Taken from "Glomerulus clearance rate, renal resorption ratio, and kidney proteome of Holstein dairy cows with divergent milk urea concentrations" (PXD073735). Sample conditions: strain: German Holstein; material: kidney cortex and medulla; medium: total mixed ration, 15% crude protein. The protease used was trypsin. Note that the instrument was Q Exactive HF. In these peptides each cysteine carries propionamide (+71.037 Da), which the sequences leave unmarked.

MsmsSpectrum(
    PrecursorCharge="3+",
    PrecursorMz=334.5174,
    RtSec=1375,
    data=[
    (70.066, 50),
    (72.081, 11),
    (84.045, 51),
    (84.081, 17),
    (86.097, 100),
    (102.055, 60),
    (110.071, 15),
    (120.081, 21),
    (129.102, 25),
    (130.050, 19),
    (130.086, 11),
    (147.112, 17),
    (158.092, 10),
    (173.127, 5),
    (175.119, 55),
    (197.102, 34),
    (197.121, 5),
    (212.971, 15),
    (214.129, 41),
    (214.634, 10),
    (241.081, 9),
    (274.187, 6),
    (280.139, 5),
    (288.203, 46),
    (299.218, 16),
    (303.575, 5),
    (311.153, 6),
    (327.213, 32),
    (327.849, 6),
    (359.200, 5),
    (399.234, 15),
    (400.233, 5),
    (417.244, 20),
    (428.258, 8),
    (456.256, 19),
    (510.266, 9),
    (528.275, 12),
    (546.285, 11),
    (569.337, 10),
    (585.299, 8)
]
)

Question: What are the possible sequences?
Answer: GRLEEELR
Match probability: 0.99
Other possibilities: none

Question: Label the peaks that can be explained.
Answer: 86.097 [imm. L/I]; 102.055 [imm. E]; 175.119 [y1]; 84.045 [imm. E-H2O]; 288.203 [y2]; 214.129 [b2]; 197.102 [b2-NH3]; 327.213 [b3]; 417.244 [y3]; 456.256 [b4]; 299.218 [a3]; 399.234 [y3-H2O]; 528.275 [y4-H2O]; 546.285 [y4]; 158.092 [y1-NH3]; 585.299 [b5]; 428.258 [a4]

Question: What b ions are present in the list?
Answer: b2, b3, b4 and b5.

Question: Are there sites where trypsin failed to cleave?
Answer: Yes, 1: after R2.